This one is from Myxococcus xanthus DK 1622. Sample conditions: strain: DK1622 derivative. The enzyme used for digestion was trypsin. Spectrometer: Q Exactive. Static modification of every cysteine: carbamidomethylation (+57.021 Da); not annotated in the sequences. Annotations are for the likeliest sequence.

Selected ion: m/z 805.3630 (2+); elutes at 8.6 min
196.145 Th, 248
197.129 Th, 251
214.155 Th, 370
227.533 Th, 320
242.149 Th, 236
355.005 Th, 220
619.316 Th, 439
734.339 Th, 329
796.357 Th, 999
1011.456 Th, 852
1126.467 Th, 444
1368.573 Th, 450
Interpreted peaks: {"619.316": "y5", "734.339": "y6", "1011.456": "y8", "1126.467": "y9", "1368.573": "y11", "242.149": "b2", "214.155": "a2", "796.357": "parent-H2O++"}
ID: QLNQDNYDSQQTR
P(correct): 0.90
Mass error: -0.9 ppm
Share of listed intensity explained: 80%
Cleavages seen: 5 of 12
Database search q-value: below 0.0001
Protein match: DNA topoisomerase 1 (topA, Q1D812)
Species: Myxococcus xanthus
Stretches of unproven order: Q1-L2, N3-Q4, N6-Y7, S9-R13